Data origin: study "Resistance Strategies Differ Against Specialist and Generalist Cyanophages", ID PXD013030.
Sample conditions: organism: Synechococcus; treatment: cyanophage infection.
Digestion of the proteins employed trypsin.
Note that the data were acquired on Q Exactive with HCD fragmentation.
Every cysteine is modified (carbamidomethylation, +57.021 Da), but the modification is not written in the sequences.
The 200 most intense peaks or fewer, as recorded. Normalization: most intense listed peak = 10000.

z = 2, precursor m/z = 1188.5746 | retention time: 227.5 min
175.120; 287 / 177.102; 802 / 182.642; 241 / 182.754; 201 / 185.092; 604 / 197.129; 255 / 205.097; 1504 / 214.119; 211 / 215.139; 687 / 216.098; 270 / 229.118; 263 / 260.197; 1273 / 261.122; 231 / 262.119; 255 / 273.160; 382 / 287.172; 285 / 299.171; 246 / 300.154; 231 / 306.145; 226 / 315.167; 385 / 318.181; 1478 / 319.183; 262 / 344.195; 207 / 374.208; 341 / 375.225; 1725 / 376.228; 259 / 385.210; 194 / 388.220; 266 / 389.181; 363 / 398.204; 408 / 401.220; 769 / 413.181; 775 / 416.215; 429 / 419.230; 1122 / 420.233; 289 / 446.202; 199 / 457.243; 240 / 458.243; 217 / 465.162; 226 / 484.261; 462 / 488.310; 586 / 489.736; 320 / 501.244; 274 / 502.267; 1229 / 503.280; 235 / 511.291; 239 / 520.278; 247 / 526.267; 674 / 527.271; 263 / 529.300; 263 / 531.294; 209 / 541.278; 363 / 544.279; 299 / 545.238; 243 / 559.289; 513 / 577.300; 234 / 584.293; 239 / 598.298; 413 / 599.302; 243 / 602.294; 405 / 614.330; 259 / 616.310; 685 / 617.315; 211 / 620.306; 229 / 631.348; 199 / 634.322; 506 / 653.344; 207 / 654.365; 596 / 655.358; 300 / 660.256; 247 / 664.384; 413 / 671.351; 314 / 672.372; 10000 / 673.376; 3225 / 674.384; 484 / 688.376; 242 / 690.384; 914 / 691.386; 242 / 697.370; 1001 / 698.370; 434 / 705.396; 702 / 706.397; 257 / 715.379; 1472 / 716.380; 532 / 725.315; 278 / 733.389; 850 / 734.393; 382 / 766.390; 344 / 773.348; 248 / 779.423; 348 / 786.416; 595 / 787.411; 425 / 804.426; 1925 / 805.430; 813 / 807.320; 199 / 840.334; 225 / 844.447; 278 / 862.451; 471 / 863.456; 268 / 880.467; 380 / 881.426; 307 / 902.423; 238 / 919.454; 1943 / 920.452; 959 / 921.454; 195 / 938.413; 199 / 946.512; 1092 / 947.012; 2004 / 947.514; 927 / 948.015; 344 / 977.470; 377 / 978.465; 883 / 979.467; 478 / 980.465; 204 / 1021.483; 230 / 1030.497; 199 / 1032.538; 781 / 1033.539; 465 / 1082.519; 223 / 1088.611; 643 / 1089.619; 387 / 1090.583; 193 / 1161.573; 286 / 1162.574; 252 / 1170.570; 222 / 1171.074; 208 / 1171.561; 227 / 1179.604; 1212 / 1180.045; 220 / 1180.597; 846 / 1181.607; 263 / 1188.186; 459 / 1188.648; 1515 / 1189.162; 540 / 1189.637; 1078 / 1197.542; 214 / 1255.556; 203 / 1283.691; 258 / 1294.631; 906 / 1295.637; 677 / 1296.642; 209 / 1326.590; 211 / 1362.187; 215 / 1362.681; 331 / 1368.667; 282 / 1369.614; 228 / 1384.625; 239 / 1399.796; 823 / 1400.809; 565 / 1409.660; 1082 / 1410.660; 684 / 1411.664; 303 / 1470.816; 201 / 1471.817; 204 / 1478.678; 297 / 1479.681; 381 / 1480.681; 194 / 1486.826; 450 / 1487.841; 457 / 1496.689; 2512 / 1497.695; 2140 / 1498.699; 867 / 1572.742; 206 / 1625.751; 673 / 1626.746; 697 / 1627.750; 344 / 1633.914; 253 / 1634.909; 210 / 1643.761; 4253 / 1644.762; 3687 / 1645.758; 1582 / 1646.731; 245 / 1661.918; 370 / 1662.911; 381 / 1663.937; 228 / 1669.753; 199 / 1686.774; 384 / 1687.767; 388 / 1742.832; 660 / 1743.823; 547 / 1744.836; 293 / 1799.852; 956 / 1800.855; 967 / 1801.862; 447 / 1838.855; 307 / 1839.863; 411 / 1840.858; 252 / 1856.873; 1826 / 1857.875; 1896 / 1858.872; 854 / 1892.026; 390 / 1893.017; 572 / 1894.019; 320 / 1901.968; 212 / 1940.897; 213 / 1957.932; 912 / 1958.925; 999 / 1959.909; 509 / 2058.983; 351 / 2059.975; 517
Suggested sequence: GFLTTGGVFSDDFIDNW[+15.9949]IDLK, 90%
Modified residues: oxidation on W17 | Share of listed intensity explained: 67% | Bonds covered: 18 of 20 | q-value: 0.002 | Stretches of unproven order: G1-F2, L20-K21
Annotated peaks: 260.197 y2; 375.225 y3; 488.310 y4; 690.384 y5; 804.426 y6; 919.454 y7; 1032.538 y8; 1179.604 y9; 1294.631 y10; 1409.660 y11; 1496.689 y12; 1643.761 y13; 1742.832 y14; 1799.852 y15; 1856.873 y16; 1957.932 y17; 2058.983 y18; 205.097 b2; 318.181 b3; 419.230 b4; 520.278 b5; 577.300 b6; 634.322 b7; 733.389 b8; 1082.519 b11; 1197.542 b12; 1686.774 b16; 672.372 y5-H2O; 786.416 y6-H2O; 902.423 y7-NH3; 1478.678 y12-H2O; 1625.751 y13-H2O; 1838.855 y16-H2O; 1940.897 y17-NH3; 1021.483 y18-NH3++; 401.220 b4-H2O; 502.267 b5-H2O; 559.289 b6-H2O; 616.310 b7-H2O; 715.379 b8-H2O; 862.451 b9-H2O; 1669.753 b16-NH3; 177.102 a2; 705.396 a8; 197.129 internal-LT-H2O; 214.119 internal-GGV; 215.139 internal-LT; 216.098 internal-TGG; 229.118 internal-ID; 315.167 internal-TGGV; 465.162 internal-FSDD; 544.279 internal-W[+15.9949]IDL; 545.238 internal-IDNW[+15.9949]; 319.183 b3 isotope; 376.228 y3 isotope; 420.233 b4 isotope; 617.315 b7-H2O isotope; 673.376 y5-H2O isotope; 674.384 y5-H2O 2nd isotope; 691.386 y5 isotope; 706.397 a8 isotope; 716.380 b8-H2O isotope; 734.393 b8 isotope; 805.430 y6 isotope; 863.456 b9-H2O isotope; 920.452 y7 isotope; 921.454 y7 2nd isotope; 1033.539 y8 isotope; 1180.597 y9 isotope; 1181.607 y9 2nd isotope; 1295.637 y10 isotope; 1296.642 y10 2nd isotope; 1410.660 y11 isotope; 1411.664 y11 2nd isotope; 1479.681 y12-H2O isotope; 1480.681 y12-H2O 2nd isotope; 1497.695 y12 isotope; 1498.699 y12 2nd isotope; 1626.746 y13-H2O isotope; 1627.750 y13-H2O 2nd isotope; 1644.762 y13 isotope; 1645.758 y13 2nd isotope; 1687.767 b16 isotope; 1743.823 y14 isotope; 1744.836 y14 2nd isotope; 1800.855 y15 isotope; 1801.862 y15 2nd isotope; 1839.863 y16-H2O isotope; 1840.858 y16-H2O 2nd isotope; 1857.875 y16 isotope; 1858.872 y16 2nd isotope; 1958.925 y17 isotope; 2059.975 y18 isotope